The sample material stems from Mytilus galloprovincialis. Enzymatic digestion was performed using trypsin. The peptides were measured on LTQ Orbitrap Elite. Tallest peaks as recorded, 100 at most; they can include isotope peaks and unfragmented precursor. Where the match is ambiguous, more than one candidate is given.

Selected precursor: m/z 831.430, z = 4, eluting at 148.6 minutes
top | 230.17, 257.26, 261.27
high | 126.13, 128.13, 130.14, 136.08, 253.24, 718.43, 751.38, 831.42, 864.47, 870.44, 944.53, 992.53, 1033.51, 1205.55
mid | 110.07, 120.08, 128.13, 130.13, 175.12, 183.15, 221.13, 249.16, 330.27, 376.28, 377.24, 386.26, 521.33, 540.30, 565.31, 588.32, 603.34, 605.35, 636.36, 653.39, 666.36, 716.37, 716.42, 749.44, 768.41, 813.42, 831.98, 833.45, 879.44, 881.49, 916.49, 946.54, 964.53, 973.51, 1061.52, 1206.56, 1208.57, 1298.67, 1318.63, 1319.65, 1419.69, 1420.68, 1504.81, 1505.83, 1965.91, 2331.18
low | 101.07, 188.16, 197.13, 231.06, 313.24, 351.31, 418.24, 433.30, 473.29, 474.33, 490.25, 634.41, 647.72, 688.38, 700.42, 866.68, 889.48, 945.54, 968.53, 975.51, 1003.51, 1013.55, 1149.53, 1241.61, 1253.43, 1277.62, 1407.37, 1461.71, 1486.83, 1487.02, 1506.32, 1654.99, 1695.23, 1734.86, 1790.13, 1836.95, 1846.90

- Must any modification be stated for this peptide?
  Yes, the peptide has a TMT 6/10/11-plex tag on K3 and a TMT 6/10/11-plex tag on K12.

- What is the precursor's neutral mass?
  The neutral mass is 3321.691 Da, from (m/z − 1.00728) × 4.

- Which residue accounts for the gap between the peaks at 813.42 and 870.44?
  Difference 57.02, in line with glycine (G) (residue mass 57.02).

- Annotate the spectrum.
  175.12,y(1) +R
418.24,y(4) +ATA
565.31,y(5) +F
666.36,y(6) +T
813.42,y(7) +F
870.44,y(8) +G
1033.51,y(9) +Y
1205.55,y(11) +GD
1419.69,y(13) +TL
1003.51,y(16)++ +DNK(+229.16)
2331.18,y(19) +PLD
634.41,b(3) +LYK(+229.16)
749.44,b(4) +D
864.47,b(5) +D
992.53,b(6) +Q
249.16,a(2)
964.53,a(6)
831.42,p++++
588.32,internal K(+229.16)DD
636.36,internal YK(+229.16)D
688.38,internal DNK(+229.16)T
716.37,internal K(+229.16)DDQ
751.38,internal YK(+229.16)DD
101.07,imm(Q)
120.08,imm(F)
136.08,imm(Y)
230.17,tag ion
126.13,reporter
128.13,reporter
128.13,reporter
130.13,reporter
130.14,reporter
1206.56,y(11) isotope
1420.68,y(13) isotope

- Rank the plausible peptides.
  {"LYK(+229.16)DDQPLDDNK(+229.16)TLGDYGFTFATAR": 0.99}

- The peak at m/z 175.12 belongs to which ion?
  The ion y(1) accounts for m/z 175.12: the last residue (R), charge 1+.